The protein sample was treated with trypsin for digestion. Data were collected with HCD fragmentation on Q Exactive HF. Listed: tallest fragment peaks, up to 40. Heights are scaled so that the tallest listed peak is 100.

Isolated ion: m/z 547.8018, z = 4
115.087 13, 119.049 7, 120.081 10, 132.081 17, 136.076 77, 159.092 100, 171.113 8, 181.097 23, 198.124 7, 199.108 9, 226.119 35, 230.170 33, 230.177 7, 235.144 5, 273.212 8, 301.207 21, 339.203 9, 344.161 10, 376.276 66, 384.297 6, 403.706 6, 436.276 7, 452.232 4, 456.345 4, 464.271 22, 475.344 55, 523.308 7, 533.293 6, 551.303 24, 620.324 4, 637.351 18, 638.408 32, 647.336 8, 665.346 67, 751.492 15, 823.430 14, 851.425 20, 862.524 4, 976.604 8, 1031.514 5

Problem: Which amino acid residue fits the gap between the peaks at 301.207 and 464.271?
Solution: The difference is 163.064, which corresponds to tyrosine (Y), residue mass 163.063.

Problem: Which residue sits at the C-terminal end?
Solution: Lysine [K].

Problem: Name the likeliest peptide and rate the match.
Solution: (+229.16)-AYSNWPTYPQLYVK(+229.16)
Conf.: 99%

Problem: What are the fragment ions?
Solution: y1 (376.276), y2 (475.344), y3 (638.408), y4 (751.492), y6 (976.604), b1 (301.207), b2 (464.271), b3 (551.303), b4 (665.346), b5 (851.425), y5-NH3 (862.524), b3-H2O (533.293), b4-H2O (647.336), b7-H2O (1031.514), a1 (273.212), a2 (436.276), a3 (523.308), a4 (637.351), a5 (823.430), int PT-CO (171.113), int PT-H2O (181.097), int PQ-CO (198.124), int PT (199.108), int PQ (226.119), int PQL (339.203), Imm-Y (136.076), Imm-W (159.092), tag ion (230.170)

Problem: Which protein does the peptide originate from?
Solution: Glutaredoxin-3 (GLRX3, O76003), residues 295 to 308.

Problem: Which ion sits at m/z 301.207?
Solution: The peak at m/z 301.207 is assigned to b1, which represents the first residue (A), charge 1+.

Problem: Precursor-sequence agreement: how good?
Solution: The theoretical m/z is 547.8015, which gives an error of +0.5 ppm.